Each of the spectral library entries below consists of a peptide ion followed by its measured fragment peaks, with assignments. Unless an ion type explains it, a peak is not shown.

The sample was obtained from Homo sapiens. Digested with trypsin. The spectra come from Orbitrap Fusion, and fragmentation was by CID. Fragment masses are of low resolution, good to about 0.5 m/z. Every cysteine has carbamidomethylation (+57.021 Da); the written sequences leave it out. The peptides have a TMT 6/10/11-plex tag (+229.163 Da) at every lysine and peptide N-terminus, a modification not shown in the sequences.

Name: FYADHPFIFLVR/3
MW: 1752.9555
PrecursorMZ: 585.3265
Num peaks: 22
175.1 4 y1
387.3 8 y3
432.4 79 b5++
446.2 68 y7++
515.0 18 y8++
534.4 29 y4
535.3 12 y4 iso1
540.5 16 b2
554.5 18 b7++
579.6 100 precursor-H2O+++
611.2 17 b3 or b8++
647.4 53 y5
648.4 27 y5 iso1
684.6 11 b9++
726.3 73 b4
727.4 38 b4 iso1
790.7 6 b11++
794.5 21 y6
863.5 59 b5
864.6 40 b5 iso1
891.6 66 y7
892.6 42 y7 iso1
Chance of being right: 99%